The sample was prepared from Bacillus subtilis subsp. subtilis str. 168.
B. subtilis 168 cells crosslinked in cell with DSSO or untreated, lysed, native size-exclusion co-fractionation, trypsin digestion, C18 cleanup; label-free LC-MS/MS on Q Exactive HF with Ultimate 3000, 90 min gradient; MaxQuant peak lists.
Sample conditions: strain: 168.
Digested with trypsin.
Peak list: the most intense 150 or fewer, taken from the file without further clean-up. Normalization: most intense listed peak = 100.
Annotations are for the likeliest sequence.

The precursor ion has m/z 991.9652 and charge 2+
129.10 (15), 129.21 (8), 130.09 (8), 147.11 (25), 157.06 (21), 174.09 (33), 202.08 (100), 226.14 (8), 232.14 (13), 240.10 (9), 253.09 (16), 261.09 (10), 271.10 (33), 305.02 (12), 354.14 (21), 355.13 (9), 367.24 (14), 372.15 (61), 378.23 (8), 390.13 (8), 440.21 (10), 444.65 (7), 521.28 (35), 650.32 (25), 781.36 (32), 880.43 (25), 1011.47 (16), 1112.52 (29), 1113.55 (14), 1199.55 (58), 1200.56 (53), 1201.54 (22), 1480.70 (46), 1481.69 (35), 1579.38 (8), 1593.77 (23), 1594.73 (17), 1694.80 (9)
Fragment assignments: 147.11: y1 +K, 521.28: y5, 650.32: y6 +E, 781.36: y7 +M, 880.43: y8 +V, 1011.47: y9 +M, 1112.52: y10 +T, 1199.55: y11 +S, 1480.70: y14 +D(-18.01)AL, 1593.77: y15 +I, 1694.80: y16 +T, 202.08: b2 +NS, 129.10: y1-H2O, 130.09: y1-NH3, 271.10: b3-H2O, 372.15: b4-H2O, 174.09: a2, 261.09: internal ME
Rank 1: NSSTID(-18.01)ALSTMVMEGSMVK [0.45]; or NSS(-18.01)TIDALSTMVMEGSMVK [0.30]; or NSST(-18.01)IDALSTMVMEGSMVK [0.10]
Protein: Glyceraldehyde-3-phosphate dehydrogenase 1 (gapA, P09124) | Protein positions: 290-308 | Species: Bacillus subtilis | Precursor neutral mass: 1981.916 Da